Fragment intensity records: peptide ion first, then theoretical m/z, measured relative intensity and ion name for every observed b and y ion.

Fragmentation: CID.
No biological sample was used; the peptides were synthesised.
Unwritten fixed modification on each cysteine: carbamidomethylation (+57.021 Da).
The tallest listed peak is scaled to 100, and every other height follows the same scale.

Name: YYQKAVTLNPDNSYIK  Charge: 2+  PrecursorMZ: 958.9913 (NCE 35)
327.134 [3] [b2]
423.260 [4] [y3]
455.193 [10] [b3]
484.266 [2] [b8(2+)]
510.292 [6] [y4]
532.275 [1] [y9(2+)]
541.287 [2] [b9(2+)]
583.287 [10] [b4]
624.335 [28] [y5]
632.333 [2] [y11(2+)]
647.327 [2] [b11(2+)]
654.325 [25] [b5]
667.851 [3] [y12(2+)]
704.349 [5] [b12(2+)]
731.899 [11] [y13(2+)]
739.362 [10] [y6]
753.393 [42] [b6]
795.928 [11] [y14(2+)]
829.396 [8] [b14(2+)]
836.415 [91] [y7]
854.441 [17] [b7]
877.460 [13] [y15(2+)]
885.938 [15] [b15(2+)]
950.458 [100] [y8]
967.525 [15] [b8]
1063.542 [31] [y9]
1081.568 [35] [b9]
1164.589 [87] [y10]
1178.620 [2] [b10]
1263.658 [49] [y11]
1293.647 [17] [b11]
1334.695 [53] [y12]
1407.690 [4] [b12]
1462.790 [8] [y13]
1494.722 [3] [b13]
1590.849 [2] [y14]
1657.786 [2] [b14]
1753.912 [1] [y15]
1770.870 [3] [b15]

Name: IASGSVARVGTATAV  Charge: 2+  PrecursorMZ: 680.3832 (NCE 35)
272.160 [3] [b3]
290.171 [13] [y3]
329.182 [2] [b4]
361.208 [5] [y4]
416.214 [2] [b5]
421.248 [1] [b9(2+)]
423.246 [1] [y9(2+)]
462.256 [12] [y5]
500.283 [2] [b11(2+)]
515.282 [14] [b6]
516.296 [4] [y11(2+)]
519.277 [19] [y6]
535.801 [11] [b12(2+)]
544.807 [1] [y12(2+)]
586.320 [77] [b7]
586.325 [77] [b13(2+)]
588.323 [26] [y13(2+)]
618.346 [28] [y7]
621.844 [100] [b14(2+)]
742.421 [40] [b8]
774.447 [28] [y8]
841.489 [58] [b9]
845.484 [58] [y9]
898.510 [36] [b10]
944.552 [14] [y10]
999.558 [28] [b11]
1031.584 [6] [y11]
1070.595 [55] [b12]
1088.606 [6] [y12]
1171.643 [11] [b13]
1175.638 [11] [y13]
1242.680 [2] [b14]
1246.675 [1] [y14]

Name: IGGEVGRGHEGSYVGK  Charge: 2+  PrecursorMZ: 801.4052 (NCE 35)
228.134 [1] [b3]
303.203 [12] [y3]
357.177 [3] [b4]
432.228 [2] [b9(2+)]
438.714 [1] [y8(2+)]
456.245 [2] [b5]
466.266 [11] [y4]
467.225 [2] [y9(2+)]
496.749 [6] [b10(2+)]
513.267 [1] [b6]
525.260 [13] [b11(2+)]
545.275 [2] [y10(2+)]
553.298 [5] [y5]
568.776 [27] [b12(2+)]
573.786 [5] [y11(2+)]
610.320 [35] [y6]
623.320 [42] [y12(2+)]
650.307 [88] [b13(2+)]
669.368 [18] [b7]
687.842 [3] [y13(2+)]
699.842 [100] [b14(2+)]
716.352 [20] [y14(2+)]
726.389 [8] [b8]
728.352 [69] [b15(2+)]
739.362 [22] [y7]
744.863 [26] [y15(2+)]
863.448 [44] [b9]
876.421 [8] [y8]
933.442 [16] [y9]
992.491 [54] [b10]
1049.512 [11] [b11]
1089.544 [4] [y10]
1136.544 [11] [b12]
1146.565 [16] [y11]
1245.633 [6] [y12]
1299.608 [29] [b13]
1374.676 [1] [y13]
1398.676 [35] [b14]
1431.698 [1] [y14]
1455.698 [6] [b15]
1488.719 [1] [y15]

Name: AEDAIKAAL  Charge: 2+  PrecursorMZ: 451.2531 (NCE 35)
132.102 [4] [y1]
201.087 [39] [b2]
203.139 [4] [y2]
258.181 [1] [y5(2+)]
274.176 [4] [y3]
316.114 [17] [b3]
351.213 [2] [y7(2+)]
385.706 [10] [b8(2+)]
387.151 [20] [b4]
402.271 [35] [y4]
415.735 [3] [y8(2+)]
500.235 [29] [b5]
515.355 [30] [y5]
586.392 [18] [y6]
628.330 [3] [b6]
699.367 [9] [b7]
701.419 [100] [y7]
770.404 [40] [b8]
830.462 [1] [y8]